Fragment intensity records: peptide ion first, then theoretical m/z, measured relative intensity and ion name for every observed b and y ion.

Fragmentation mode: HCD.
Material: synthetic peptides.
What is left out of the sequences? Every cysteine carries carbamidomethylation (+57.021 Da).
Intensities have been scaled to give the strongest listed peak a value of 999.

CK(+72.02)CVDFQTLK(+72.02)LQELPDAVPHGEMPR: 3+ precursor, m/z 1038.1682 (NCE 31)
272.17	243	y2
295.14	33	y5++
363.67	94	y6++
412.20	68	y7++
589.28	118	y5
603.29	269	y11++
620.25	18	b4
659.83	65	y12++
724.35	81	y13++
726.34	12	y6
788.38	71	y14++
823.39	999	y7
844.92	86	y15++
922.46	30	y8
944.98	100	y16++
993.49	153	y9
1001.52	10	y17++
1002.99	99	b15++
1052.05	19	y18++
1145.56	36	b18++
1205.57	599	y11
1247.13	18	y21++
1262.61	599	b20++
1296.66	103	y22++
1318.66	79	y12
1421.17	77	b23++
1447.70	41	y13
2004.98	69	b15

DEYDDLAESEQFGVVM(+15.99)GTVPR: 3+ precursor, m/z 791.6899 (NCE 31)
175.12	197	y1
186.12	63	y3++
245.08	323	b2
272.17	999	y2
338.68	72	y6++
371.24	152	y3
388.21	35	y7++
408.14	71	b3
437.74	7	y8++
466.26	7	y9++
472.29	212	y4
523.17	27	b4
529.31	362	y5
539.79	7	y10++
603.82	3	y11++
638.19	70	b5
676.34	199	y6
751.28	121	b6
775.41	240	y7
811.90	14	y15++
822.32	87	b7
874.48	67	y8
931.50	211	y9
951.36	36	b8
983.46	3	y18++
1038.39	21	b9
1065.00	9	y19++
1078.57	90	y10
1129.52	7	y20++
1167.43	11	b10
1206.63	16	y11
1295.49	11	b11
1335.67	6	y12
1442.56	17	b12

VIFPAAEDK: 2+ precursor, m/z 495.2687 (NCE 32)
147.11	128	y1
213.16	854	b2
262.14	153	y2
315.66	445	y6++
360.23	41	b3
389.19	259	y7++
391.18	92	y3
457.28	4	b4
462.22	208	y4
533.26	193	y5
630.31	999	y6
728.40	4	b7
777.38	917	y7
843.42	2	b8
890.46	67	y8

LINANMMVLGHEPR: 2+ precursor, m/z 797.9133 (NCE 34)
175.12	707	y1
227.18	548	b2
272.17	999	y2
341.22	414	b3
401.21	120	y3
538.27	126	y4
595.29	687	y5
708.38	468	y6
807.45	446	y7
938.49	440	y8
1069.53	269	y9
1183.57	357	y10
1368.65	173	y12

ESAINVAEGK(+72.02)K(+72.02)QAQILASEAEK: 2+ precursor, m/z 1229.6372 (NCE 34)
147.11	169	y1
217.08	117	b2
276.16	124	y2
288.12	828	b3
347.19	501	y3
401.20	180	b4
476.24	235	y4
515.25	209	b5
563.27	800	y5
614.31	224	b6
634.30	878	y6
747.39	999	y7
860.47	410	y8
972.52	104	y17++
988.53	453	y9
1059.57	595	y10
1071.53	64	b10
1187.63	511	y11
1387.74	569	y12
1587.86	86	y13
1644.88	377	y14
1773.92	180	y15
1844.96	355	y16

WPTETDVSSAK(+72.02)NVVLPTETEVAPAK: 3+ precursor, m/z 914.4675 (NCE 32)
147.11	178	y1
218.15	31	y2
284.14	37	b2
315.20	229	y3
385.19	53	b3
386.24	310	y4
485.31	126	y5
514.23	31	b4
521.77	256	y10++
578.32	82	y11++
614.35	46	y6
615.28	45	b5
627.85	23	y12++
637.80	183	b11++
694.82	78	b12++
715.40	78	y7
730.30	105	b6
734.41	5	y14++
744.35	478	b13++
793.89	5	b14++
829.37	175	b7
844.44	49	y8
850.43	10	b15++
913.50	233	y17++
916.40	78	b8
945.49	61	y9
949.48	5	b17++
1003.44	38	b9
1006.55	3	y19++
1042.54	999	y10
1074.47	193	b10
1155.63	334	y11
1178.58	4	b21++
1214.10	9	b22++
1229.63	2	y23++
1254.69	399	y12
1274.59	76	b11
1353.76	30	y13
1388.63	97	b12
1467.81	33	y14
1487.70	29	b13
1586.77	22	b14
1699.85	21	b15

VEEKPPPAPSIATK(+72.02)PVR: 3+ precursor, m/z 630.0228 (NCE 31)
175.12	361	y1
229.12	301	b2
274.19	37	y2
286.18	11	y4++
336.71	24	y5++
340.68	147	b6++
358.16	119	b3
371.24	363	y3
389.21	45	b7++
424.73	76	b8++
428.77	34	y7++
473.26	80	b9++
486.26	105	b4
520.81	295	y9++
571.36	169	y4
573.31	8	b11++
653.38	180	y12++
672.40	440	y5
680.36	34	b6
701.91	126	y13++
743.44	999	y6
777.41	64	b7
830.48	86	y15++
848.45	398	b8
856.53	186	y7
857.47	25	b16++
895.00	33	y16++
943.56	378	y8
1032.54	238	b10
1040.61	205	y9
1111.65	20	y10
1305.75	11	y12

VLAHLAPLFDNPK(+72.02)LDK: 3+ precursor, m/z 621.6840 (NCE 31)
147.11	186	y1
213.16	74	b2
262.14	170	y2
284.20	25	b3
303.19	17	b6++
336.70	151	y5++
351.72	421	b7++
375.22	252	y3
408.26	98	b8++
421.26	127	b4
481.79	97	b9++
524.77	32	y8++
534.34	273	b5
575.34	61	y4
596.33	8	b11++
605.38	999	b6
672.39	592	y5
702.43	149	b7
786.44	247	y6
815.51	255	b8
901.46	640	y7
962.58	75	b9
1048.53	290	y8
1077.61	48	b10
1161.61	106	y9
1191.65	9	b11